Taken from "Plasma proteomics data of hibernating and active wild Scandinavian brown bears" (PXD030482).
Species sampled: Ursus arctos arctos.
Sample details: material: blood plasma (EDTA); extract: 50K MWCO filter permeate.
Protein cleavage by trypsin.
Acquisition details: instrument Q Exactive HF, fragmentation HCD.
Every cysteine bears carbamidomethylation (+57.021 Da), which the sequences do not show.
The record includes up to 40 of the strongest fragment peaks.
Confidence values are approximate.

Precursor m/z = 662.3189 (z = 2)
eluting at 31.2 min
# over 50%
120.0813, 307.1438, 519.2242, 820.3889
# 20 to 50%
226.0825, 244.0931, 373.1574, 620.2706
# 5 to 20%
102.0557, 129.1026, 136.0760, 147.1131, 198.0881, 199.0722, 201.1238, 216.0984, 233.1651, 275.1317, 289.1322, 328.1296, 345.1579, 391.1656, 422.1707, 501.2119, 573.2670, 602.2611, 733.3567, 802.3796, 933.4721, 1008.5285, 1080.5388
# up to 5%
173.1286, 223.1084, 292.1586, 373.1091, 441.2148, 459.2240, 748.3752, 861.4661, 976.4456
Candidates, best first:
- ENFLSLTPDCK [near certain]
Mods: only the fixed ones | Molecular formula: C57H90N14O20S | Calculated monoisotopic mass: 1322.6177 Da | Explained intensity: 80% | Cleavages seen: 9 of 10 | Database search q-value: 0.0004 | Source protein: Thiol proteinase inhibitor (KNG1, A0A384D9F9) | Position in protein: 208-218 | Order not fixed by the main ion series: E1-N2
Fragment assignments: 102.0557 a1; 120.0813 imm(F); 129.1026 y1-H2O; 147.1131 y1; 173.1286 int. LS-CO; 201.1238 int. LS; 216.0984 a2; 226.0825 b2-H2O; 244.0931 b2; 289.1322 y2-H2O; 307.1438 y2; 391.1656 b3; 422.1707 y3; 501.2119 y4-H2O; 519.2242 y4; 573.2670 b5-H2O; 602.2611 y5-H2O; 620.2706 y5; 733.3567 y6; 802.3796 y7-H2O; 820.3889 y7; 933.4721 y8; 1080.5388 y9